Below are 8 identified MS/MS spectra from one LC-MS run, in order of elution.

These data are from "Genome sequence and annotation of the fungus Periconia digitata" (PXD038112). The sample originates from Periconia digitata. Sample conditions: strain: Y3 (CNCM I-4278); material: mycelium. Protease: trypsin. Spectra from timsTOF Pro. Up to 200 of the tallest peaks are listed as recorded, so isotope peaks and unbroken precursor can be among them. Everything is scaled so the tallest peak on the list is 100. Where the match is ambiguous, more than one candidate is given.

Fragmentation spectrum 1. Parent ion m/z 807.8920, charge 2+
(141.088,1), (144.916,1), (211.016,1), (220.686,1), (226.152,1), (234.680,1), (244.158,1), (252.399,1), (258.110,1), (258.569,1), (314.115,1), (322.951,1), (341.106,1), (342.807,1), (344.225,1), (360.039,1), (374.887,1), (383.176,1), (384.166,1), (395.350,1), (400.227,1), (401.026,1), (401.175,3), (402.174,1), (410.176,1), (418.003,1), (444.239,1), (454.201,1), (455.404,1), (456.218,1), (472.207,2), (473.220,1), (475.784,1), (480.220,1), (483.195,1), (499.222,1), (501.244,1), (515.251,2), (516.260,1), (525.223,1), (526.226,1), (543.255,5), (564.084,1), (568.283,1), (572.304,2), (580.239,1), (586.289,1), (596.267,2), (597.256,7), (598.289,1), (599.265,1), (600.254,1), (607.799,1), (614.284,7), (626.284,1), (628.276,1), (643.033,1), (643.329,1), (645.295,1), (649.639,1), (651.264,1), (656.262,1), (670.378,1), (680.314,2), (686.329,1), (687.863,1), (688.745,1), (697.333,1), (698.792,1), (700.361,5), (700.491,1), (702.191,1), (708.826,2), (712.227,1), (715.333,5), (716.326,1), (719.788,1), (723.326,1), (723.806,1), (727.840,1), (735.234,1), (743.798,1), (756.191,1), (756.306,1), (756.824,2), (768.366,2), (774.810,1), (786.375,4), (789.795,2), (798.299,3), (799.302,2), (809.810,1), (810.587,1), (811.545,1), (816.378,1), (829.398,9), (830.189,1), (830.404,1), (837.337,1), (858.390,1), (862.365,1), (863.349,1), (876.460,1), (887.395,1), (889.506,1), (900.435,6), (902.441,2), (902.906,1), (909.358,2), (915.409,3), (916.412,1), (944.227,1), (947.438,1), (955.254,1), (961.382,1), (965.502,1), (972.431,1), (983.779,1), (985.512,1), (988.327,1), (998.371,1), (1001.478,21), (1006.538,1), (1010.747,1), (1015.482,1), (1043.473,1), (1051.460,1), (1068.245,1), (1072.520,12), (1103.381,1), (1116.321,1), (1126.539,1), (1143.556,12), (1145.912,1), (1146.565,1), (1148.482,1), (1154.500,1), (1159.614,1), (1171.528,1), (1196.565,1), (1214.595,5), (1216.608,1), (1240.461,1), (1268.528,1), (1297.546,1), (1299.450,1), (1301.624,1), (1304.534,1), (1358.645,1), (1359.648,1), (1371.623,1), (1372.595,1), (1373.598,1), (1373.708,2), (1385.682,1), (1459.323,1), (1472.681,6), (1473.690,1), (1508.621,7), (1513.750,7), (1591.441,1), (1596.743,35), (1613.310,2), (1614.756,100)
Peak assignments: 444.24 is y(4), 572.30 is y(5), 643.33 is y(6), 700.36 is y(7), 829.40 is y(8), 900.44 is y(9), 1001.48 is y(10), 501.24 is y(10)²⁺, 1072.52 is y(11), 1143.56 is y(12), 1214.60 is y(13), 607.80 is y(13)²⁺, 1301.62 is y(14), 1358.65 is y(15), 1472.68 is y(16), 401.18 is b(5), 472.21 is b(6), 543.26 is b(7), 614.28 is b(8), 715.33 is b(9), 786.38 is b(10), 915.41 is b(11), 972.43 is b(12), 1043.47 is b(13), 1171.53 is b(14), 226.15 is y(2)-H2O, 1126.54 is y(12)-NH3, 727.84 is y(16)-H2O²⁺, 454.20 is b(6)-H2O, 596.27 is b(8)-H2O, 597.26 is b(8)-NH3, 768.37 is b(10)-H2O, 1154.50 is b(14)-NH3, 515.25 is a(7), 586.29 is a(8), 1614.76 is parent, 830.40 is y(8) M+1, 916.41 is b(11) M+1, 1359.65 is y(15) M+1, 1473.69 is y(16) M+1
Putative IDs:
  AANGSAAATAEGAQEAPK [0.90]
Elemental formula: C65H107N21O27; Bonds covered: 13 of 17; Residues the ladder does not order: E15-K18

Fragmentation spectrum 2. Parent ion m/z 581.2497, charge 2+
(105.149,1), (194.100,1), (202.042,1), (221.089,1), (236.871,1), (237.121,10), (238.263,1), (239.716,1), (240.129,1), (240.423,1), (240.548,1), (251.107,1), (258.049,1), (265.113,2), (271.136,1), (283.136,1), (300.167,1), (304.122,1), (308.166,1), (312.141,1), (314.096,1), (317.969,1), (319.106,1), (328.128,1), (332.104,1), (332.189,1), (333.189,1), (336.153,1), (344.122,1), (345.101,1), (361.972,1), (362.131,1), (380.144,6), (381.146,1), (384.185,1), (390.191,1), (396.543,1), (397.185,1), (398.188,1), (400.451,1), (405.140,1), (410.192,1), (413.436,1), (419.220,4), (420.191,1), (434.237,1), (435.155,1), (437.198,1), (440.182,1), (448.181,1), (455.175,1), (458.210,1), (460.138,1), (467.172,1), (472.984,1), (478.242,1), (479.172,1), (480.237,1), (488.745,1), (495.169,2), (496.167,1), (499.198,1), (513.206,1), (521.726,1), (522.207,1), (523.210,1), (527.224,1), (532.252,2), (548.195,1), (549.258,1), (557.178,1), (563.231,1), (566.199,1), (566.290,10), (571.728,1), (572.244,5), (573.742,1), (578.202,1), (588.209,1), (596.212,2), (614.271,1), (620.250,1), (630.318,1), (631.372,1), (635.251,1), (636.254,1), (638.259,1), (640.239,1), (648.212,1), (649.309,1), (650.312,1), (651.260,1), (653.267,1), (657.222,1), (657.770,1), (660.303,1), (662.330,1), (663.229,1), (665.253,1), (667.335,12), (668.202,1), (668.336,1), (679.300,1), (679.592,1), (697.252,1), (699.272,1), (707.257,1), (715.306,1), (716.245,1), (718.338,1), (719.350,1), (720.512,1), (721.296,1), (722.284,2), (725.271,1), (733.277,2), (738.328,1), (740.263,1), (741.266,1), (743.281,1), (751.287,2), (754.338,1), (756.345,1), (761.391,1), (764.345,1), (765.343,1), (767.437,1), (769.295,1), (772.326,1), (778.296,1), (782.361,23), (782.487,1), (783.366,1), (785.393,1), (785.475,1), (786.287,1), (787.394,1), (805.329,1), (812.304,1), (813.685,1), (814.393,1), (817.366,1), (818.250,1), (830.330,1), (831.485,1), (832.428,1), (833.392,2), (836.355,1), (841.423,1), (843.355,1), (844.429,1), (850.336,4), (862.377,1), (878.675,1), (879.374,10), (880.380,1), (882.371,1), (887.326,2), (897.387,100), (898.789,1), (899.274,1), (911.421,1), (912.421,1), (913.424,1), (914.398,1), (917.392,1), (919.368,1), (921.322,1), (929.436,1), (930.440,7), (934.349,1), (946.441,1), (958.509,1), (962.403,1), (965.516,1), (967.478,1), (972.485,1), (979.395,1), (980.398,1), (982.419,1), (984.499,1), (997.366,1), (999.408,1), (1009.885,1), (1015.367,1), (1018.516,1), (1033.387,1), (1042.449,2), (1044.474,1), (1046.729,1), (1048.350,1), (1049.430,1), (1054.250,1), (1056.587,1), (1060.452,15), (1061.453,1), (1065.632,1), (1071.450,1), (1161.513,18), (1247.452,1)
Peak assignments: 332.19 is y(3), 419.22 is y(4), 566.29 is y(5), 667.34 is y(6), 782.36 is y(7), 897.39 is y(8), 1060.45 is y(9), 265.11 is b(2), 380.14 is b(3), 495.17 is b(4), 596.21 is b(5), 743.28 is b(6), 887.33 is b(8), 549.26 is y(5)-NH3, 650.31 is y(6)-NH3, 764.35 is y(7)-H2O, 765.34 is y(7)-NH3, 879.37 is y(8)-H2O, 1042.45 is y(9)-H2O, 521.73 is y(9)-H2O²⁺, 522.21 is y(9)-NH3²⁺, 362.13 is b(3)-H2O, 578.20 is b(5)-H2O, 725.27 is b(6)-H2O, 812.30 is b(7)-H2O, 997.37 is b(9)-H2O, 237.12 is a(2), 467.17 is a(4), 572.24 is parent-H2O²⁺, 314.10 is internal DDT-H2O, 332.10 is internal DDT, 336.15 is internal TFS, 479.17 is internal DDTF, 333.19 is y(3) M+1, 381.15 is b(3) M+1, 668.34 is y(6) M+1, 783.37 is y(7) M+1, 880.38 is y(8)-H2O M+1, 1061.45 is y(9) M+1
Putative IDs:
  TYDDTFSGQK [0.99]
Elemental formula: C50H72N12O20; Bonds covered: 8 of 9; Residues the ladder does not order: Q9-K10

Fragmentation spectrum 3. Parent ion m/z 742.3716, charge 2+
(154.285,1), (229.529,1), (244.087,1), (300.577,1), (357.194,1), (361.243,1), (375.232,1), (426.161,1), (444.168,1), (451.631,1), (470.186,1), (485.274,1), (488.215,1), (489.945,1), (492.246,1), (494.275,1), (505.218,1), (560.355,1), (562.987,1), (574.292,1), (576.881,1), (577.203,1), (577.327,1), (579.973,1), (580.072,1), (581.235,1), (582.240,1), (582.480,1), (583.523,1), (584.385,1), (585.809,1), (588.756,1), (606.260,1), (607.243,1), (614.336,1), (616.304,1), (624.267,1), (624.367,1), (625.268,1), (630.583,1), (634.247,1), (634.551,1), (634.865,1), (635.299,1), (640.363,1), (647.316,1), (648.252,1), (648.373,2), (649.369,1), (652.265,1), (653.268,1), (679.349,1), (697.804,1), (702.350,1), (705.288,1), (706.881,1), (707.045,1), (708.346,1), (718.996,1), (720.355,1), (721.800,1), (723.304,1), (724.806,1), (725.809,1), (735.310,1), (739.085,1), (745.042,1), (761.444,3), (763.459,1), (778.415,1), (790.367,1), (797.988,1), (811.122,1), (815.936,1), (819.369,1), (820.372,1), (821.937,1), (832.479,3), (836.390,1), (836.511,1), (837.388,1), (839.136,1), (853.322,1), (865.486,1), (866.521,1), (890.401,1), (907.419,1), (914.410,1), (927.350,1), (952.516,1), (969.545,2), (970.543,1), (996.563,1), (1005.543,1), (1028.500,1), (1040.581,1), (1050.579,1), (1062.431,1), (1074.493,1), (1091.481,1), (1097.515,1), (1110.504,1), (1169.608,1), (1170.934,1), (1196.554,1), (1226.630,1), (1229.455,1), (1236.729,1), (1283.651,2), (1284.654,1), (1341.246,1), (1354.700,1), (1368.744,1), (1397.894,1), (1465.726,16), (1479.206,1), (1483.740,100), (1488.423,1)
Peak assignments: 375.23 is y(3), 577.33 is y(5), 648.37 is y(6), 761.44 is y(7), 832.48 is y(8), 969.55 is y(9), 485.27 is y(9)²⁺, 1040.58 is y(10), 1169.61 is y(11), 1226.63 is y(12), 1283.65 is y(13), 1354.70 is y(14), 444.17 is b(5), 652.27 is b(7), 723.30 is b(8), 836.39 is b(9), 907.42 is b(10), 1196.55 is b(13), 952.52 is y(9)-NH3, 426.16 is b(5)-H2O, 634.25 is b(7)-H2O, 705.29 is b(8)-H2O, 624.27 is a(7), 1483.74 is parent, 625.27 is a(7) M+1, 653.27 is b(7) M+1, 837.39 is b(9) M+1, 970.54 is y(9) M+1, 1284.65 is y(13) M+1
Putative IDs:
  EAGGEAHAIATTSLR [0.90]
Elemental formula: C61H102N20O23; Bonds covered: 12 of 14; Residues the ladder does not order: L14-R15

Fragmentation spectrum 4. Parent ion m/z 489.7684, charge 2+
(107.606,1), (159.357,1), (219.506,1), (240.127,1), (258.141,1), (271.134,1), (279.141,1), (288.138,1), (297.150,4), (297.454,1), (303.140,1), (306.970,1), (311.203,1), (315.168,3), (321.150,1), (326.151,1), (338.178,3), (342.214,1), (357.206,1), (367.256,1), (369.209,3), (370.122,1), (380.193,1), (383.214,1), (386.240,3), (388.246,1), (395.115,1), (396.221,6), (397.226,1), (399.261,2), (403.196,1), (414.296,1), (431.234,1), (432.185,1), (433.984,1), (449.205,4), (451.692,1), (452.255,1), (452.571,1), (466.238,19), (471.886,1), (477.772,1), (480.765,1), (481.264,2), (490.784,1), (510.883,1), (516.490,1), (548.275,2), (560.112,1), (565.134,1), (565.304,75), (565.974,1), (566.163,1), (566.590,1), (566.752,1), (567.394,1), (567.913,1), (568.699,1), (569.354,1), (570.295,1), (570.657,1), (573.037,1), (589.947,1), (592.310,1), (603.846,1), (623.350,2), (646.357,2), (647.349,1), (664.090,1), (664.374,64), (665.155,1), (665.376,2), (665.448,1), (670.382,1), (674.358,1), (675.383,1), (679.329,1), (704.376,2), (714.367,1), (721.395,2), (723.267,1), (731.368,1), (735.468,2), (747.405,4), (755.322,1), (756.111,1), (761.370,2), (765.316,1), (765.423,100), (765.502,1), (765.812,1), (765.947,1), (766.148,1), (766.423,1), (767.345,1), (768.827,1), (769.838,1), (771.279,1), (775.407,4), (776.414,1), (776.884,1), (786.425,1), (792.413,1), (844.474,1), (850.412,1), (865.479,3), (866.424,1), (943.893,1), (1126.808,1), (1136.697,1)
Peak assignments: 338.18 is y(2), 466.24 is y(3), 565.30 is y(4), 664.37 is y(5), 765.42 is y(6), 383.21 is y(6)²⁺, 315.17 is b(4), 321.15 is y(2)-NH3, 449.21 is y(3)-NH3, 548.28 is y(4)-NH3, 647.35 is y(5)-NH3, 747.41 is y(6)-H2O, 452.26 is y(8)-H2O²⁺, 297.15 is b(4)-H2O, 396.22 is b(5)-H2O, 623.35 is b(7)-H2O, 786.43 is b(8)-H2O, 480.77 is parent-H2O²⁺, 481.26 is parent-NH3²⁺, 258.14 is internal GVT, 399.26 is internal VTVV, 397.23 is b(5)-H2O M+1, 665.38 is y(5) M+1
Putative IDs:
  GGVTVVQYR [0.99]
Elemental formula: C43H71N13O13; Bonds covered: 5 of 8; Residues the ladder does not order: G1-V3, Y8-R9

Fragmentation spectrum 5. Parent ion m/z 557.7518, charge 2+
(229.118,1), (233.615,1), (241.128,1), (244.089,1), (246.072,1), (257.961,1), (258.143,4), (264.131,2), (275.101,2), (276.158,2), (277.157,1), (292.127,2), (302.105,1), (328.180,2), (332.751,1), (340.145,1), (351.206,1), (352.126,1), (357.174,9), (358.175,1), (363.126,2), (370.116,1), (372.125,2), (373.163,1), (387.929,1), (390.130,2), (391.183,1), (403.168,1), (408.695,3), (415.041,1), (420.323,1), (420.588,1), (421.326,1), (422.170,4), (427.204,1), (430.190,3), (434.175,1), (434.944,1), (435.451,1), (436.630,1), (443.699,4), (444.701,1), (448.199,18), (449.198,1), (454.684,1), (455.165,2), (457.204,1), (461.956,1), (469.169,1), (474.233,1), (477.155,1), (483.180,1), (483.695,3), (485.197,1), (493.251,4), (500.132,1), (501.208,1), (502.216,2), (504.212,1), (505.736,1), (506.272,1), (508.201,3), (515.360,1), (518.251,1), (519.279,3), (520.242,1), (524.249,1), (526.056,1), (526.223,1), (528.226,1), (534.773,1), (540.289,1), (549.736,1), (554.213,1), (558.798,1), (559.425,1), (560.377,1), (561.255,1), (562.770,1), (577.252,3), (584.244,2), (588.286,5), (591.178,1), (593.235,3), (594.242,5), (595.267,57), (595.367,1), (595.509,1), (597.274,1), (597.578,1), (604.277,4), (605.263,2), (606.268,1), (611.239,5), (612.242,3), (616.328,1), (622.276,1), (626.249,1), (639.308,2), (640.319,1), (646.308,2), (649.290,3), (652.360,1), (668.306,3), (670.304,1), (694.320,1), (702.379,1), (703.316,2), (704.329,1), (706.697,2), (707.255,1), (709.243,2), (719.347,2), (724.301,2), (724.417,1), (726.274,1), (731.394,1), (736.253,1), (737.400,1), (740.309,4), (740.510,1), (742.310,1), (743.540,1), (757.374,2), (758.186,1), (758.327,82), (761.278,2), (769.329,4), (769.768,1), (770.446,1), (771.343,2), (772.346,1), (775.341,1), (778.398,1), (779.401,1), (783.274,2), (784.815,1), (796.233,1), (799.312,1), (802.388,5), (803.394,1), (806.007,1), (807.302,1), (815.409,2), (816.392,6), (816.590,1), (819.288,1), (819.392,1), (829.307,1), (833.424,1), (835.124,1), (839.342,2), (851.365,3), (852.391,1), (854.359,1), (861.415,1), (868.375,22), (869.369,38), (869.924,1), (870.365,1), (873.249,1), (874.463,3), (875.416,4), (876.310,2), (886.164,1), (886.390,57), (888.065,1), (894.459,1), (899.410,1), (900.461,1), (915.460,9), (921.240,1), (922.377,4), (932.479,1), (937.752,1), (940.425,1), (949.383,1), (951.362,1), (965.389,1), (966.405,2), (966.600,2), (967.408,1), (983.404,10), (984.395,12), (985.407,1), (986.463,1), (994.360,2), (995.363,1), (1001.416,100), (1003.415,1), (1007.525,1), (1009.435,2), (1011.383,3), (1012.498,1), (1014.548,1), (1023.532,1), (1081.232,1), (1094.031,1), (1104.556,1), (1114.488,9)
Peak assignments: 276.16 is y(2), 391.18 is y(3), 448.20 is y(4), 595.27 is y(5), 758.33 is y(6), 886.39 is y(7), 443.70 is y(7)²⁺, 1001.42 is y(8), 501.21 is y(8)²⁺, 229.12 is b(2), 357.17 is b(3), 520.24 is b(4), 839.34 is b(7), 258.14 is y(2)-H2O, 373.16 is y(3)-H2O, 430.19 is y(4)-H2O, 577.25 is y(5)-H2O, 740.31 is y(6)-H2O, 868.38 is y(7)-H2O, 869.37 is y(7)-NH3, 983.40 is y(8)-H2O, 984.40 is y(8)-NH3, 340.15 is b(3)-NH3, 649.29 is b(5)-H2O, 951.36 is b(8)-NH3, 244.09 is internal DQ, 264.13 is internal QY-CO, 292.13 is internal QY, 358.18 is b(3) M+1, 449.20 is y(4) M+1, 870.37 is y(7)-NH3 M+1, 985.41 is y(8)-NH3 M+1
Putative IDs:
  LDQYFGDEK [0.99]
Elemental formula: C50H71N11O18; Bonds covered: 7 of 8; Residues the ladder does not order: E8-K9

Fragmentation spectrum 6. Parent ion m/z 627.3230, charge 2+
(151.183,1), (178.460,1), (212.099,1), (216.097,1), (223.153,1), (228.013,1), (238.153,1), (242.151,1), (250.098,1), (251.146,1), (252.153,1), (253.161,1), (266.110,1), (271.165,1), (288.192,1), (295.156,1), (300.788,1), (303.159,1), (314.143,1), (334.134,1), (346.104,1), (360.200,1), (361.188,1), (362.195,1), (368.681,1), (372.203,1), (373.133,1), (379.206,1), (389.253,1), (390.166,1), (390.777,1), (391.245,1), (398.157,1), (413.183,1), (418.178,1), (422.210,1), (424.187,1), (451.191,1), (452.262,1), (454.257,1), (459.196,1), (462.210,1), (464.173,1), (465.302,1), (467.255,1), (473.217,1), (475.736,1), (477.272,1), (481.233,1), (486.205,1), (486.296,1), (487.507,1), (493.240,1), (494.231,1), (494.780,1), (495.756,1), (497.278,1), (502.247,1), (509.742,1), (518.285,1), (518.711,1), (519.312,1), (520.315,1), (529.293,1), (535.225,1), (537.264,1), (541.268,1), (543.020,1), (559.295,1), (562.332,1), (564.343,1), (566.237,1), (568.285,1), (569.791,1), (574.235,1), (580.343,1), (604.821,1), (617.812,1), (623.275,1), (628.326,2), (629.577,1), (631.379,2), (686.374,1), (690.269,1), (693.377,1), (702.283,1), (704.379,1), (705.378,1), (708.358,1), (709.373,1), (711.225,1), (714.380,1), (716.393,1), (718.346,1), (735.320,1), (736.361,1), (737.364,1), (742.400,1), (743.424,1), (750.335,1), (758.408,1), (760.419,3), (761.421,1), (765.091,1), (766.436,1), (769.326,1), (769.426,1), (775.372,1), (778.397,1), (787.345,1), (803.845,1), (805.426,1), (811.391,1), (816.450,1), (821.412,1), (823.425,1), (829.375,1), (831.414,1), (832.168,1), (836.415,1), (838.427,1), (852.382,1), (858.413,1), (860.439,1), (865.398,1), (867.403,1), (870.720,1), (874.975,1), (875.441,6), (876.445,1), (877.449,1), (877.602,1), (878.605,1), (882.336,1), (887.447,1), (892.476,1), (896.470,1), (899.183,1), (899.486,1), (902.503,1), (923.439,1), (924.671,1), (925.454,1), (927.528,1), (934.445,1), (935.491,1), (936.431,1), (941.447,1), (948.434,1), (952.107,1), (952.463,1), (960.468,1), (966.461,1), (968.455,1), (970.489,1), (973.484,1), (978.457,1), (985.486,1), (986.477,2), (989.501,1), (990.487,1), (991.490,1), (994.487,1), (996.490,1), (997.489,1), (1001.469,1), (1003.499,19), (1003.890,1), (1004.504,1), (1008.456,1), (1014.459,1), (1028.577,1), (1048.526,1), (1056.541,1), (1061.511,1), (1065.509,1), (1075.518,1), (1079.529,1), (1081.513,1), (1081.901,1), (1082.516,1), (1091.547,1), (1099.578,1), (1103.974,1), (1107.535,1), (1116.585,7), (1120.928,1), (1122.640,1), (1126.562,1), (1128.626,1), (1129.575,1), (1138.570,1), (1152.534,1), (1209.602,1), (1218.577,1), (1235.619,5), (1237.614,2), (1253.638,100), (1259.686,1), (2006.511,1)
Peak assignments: 389.25 is y(3), 518.29 is y(4), 631.38 is y(5), 760.42 is y(6), 875.44 is y(7), 1003.50 is y(8), 502.25 is y(8)²⁺, 1116.59 is y(9), 251.15 is b(2), 379.21 is b(3), 494.23 is b(4), 623.28 is b(5), 736.36 is b(6), 368.68 is b(6)²⁺, 865.40 is b(7), 966.46 is b(8), 1079.53 is b(9), 742.40 is y(6)-H2O, 372.20 is y(6)-NH3²⁺, 858.41 is y(7)-NH3, 985.49 is y(8)-H2O, 986.48 is y(8)-NH3, 493.24 is y(8)-H2O²⁺, 718.35 is b(6)-H2O, 948.43 is b(8)-H2O, 1061.51 is b(9)-H2O, 223.15 is a(2), 1253.64 is parent, 373.13 is internal QDE, 737.36 is b(6) M+1, 761.42 is y(6) M+1, 876.45 is y(7) M+1, 877.45 is y(7) M+2, 1004.50 is y(8) M+1
Putative IDs:
  HLQDEIETLR [0.99]
Elemental formula: C53H88N16O19; Bonds covered: 9 of 9; Residues the ladder does not order: none

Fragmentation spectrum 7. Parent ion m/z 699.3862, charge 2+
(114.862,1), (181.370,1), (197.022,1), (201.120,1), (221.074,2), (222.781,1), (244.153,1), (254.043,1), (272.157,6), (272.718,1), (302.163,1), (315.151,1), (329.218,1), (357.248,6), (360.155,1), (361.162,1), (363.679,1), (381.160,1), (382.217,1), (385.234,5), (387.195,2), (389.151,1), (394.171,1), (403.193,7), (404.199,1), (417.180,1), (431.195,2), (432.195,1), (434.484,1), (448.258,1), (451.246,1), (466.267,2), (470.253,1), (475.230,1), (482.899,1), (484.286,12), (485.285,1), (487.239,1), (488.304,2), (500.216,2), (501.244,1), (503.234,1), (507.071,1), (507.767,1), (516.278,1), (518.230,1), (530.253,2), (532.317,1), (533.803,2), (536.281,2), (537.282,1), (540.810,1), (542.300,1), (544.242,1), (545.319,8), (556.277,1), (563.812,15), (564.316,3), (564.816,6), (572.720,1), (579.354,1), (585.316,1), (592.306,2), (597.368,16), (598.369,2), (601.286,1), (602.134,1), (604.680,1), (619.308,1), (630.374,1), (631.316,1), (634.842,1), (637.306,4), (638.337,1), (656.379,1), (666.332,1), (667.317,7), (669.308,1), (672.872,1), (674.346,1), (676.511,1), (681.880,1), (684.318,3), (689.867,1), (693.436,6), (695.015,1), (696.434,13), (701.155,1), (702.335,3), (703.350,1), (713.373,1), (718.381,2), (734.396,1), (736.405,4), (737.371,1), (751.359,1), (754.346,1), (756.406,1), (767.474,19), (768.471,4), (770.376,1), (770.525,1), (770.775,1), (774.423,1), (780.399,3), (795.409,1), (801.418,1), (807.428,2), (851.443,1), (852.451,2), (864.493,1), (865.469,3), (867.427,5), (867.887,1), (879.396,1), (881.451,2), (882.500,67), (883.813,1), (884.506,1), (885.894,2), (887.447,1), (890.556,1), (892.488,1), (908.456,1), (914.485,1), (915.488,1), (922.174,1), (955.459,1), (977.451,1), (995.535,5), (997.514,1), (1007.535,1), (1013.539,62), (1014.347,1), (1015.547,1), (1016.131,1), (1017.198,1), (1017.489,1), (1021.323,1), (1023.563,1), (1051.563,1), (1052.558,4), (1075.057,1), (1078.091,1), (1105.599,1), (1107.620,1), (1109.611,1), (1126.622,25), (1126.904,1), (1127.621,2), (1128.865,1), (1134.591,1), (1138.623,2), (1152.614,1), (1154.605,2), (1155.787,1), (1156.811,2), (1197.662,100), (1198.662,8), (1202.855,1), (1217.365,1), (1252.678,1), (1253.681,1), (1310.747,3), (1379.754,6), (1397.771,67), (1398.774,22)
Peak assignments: 484.29 is y(4), 597.37 is y(5), 696.43 is y(6), 767.47 is y(7), 882.50 is y(8), 1013.54 is y(9), 1126.62 is y(10), 563.81 is y(10)²⁺, 1197.66 is y(11), 1310.75 is y(12), 201.12 is b(2), 272.16 is b(3), 516.28 is b(5), 631.32 is b(6), 702.34 is b(7), 801.42 is b(8), 914.49 is b(9), 1051.56 is b(10), 1152.61 is b(11), 329.22 is y(3)-H2O, 466.27 is y(4)-H2O, 579.35 is y(5)-H2O, 864.49 is y(8)-H2O, 865.47 is y(8)-NH3, 995.54 is y(9)-H2O, 1109.61 is y(10)-NH3, 1134.59 is b(11)-H2O, 674.35 is a(7), 1023.56 is a(10), 1397.77 is parent, 360.16 is internal LMD, 417.18 is internal MDAV, 431.20 is internal ALMD, 361.16 is internal LMD M+1, 432.20 is internal ALMD M+1, 485.29 is y(4) M+1, 564.32 is y(10)²⁺ M+1, 598.37 is y(5) M+1, 768.47 is y(7) M+1, 915.49 is b(9) M+1, 1127.62 is y(10) M+1, 1198.66 is y(11) M+1, 1398.77 is parent M+1
Putative IDs:
  SIALMDAVLHTVK [0.99]
Elemental formula: C62H108N16O18S; Bonds covered: 11 of 12; Residues the ladder does not order: V12-K13

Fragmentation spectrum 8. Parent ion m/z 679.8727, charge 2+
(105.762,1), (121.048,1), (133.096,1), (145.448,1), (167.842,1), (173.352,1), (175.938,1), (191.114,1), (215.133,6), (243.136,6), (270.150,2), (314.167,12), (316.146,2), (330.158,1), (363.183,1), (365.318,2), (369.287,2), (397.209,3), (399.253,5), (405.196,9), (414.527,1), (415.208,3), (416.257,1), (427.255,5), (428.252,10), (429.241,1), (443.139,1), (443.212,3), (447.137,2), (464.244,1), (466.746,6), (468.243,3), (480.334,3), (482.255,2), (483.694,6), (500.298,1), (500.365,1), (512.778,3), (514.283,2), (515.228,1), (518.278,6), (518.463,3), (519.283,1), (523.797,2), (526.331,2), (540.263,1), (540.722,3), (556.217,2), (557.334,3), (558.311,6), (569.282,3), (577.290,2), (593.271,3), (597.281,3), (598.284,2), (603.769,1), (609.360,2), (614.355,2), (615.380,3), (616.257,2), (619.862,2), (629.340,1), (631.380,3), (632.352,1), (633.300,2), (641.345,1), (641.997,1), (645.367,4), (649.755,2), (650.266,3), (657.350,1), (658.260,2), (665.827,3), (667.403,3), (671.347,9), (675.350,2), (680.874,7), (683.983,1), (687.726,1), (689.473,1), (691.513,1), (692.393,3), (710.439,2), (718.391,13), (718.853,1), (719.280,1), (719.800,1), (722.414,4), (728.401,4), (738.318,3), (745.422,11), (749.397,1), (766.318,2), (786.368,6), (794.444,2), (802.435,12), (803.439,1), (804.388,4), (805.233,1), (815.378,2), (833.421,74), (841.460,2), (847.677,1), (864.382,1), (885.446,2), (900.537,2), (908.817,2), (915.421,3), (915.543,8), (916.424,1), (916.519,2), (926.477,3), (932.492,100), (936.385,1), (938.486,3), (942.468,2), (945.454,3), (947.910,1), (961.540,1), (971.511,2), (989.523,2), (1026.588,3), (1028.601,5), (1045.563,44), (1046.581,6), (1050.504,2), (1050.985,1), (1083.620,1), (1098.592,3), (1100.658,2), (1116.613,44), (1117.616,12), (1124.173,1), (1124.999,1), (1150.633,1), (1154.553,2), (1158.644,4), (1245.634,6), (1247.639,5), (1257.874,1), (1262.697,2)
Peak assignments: 405.20 is y(3), 518.28 is y(4), 718.39 is y(6), 833.42 is y(7), 932.49 is y(8), 466.75 is y(8)²⁺, 1045.56 is y(9), 1116.61 is y(10), 1245.63 is y(11), 243.14 is b(2), 314.17 is b(3), 427.26 is b(4), 526.33 is b(5), 641.35 is b(6), 841.46 is b(8), 514.28 is y(9)-H2O²⁺, 1098.59 is y(10)-H2O, 671.35 is parent-NH3²⁺, 316.15 is internal DSL, 519.28 is y(4) M+1, 1117.62 is y(10) M+1
Putative IDs:
  LEALVDSLLEEK [0.99]
Elemental formula: C60H103N13O22; Bonds covered: 8 of 11; Residues the ladder does not order: S7-L8, E10-K12